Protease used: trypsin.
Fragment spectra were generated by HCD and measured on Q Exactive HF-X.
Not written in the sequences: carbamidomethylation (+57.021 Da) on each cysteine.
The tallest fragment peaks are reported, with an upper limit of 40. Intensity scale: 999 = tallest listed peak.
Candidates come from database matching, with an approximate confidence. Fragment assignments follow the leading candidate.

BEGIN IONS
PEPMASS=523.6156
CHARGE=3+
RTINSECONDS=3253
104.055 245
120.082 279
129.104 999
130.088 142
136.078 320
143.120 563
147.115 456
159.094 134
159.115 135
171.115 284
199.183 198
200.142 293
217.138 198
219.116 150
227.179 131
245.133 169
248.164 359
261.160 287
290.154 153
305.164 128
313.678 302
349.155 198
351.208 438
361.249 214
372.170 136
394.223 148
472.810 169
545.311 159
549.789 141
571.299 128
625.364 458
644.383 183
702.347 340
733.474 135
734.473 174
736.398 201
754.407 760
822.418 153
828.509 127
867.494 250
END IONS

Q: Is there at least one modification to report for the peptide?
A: Nope.

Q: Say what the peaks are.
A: y1 (147.115), y2 (248.164), y3 (361.249), y5 (625.364), y6 (754.407), y7 (867.494), b2 (200.142), b6 (702.347), y1-H2O (129.104), y1-NH3 (130.088), y6-H2O (736.398), internal ML-CO (217.138), internal ML (245.133), internal WGQ (372.170), M immonium (104.055), Y immonium (136.078), W immonium (159.094)

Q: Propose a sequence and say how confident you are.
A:
* AKWGQMLETYLTK (confidence 0.99)

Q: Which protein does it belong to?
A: Probable GTP-binding protein EngB (yihA, A0AAW9K4M4, Carnobacterium maltaromaticum), residues 90 to 102.

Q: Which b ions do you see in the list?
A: b2 and b6.

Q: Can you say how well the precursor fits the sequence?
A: Since the calculated m/z is 523.6096, the error works out to +11.5 ppm.

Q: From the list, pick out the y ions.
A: y1, y2, y3, y5, y6 and y7.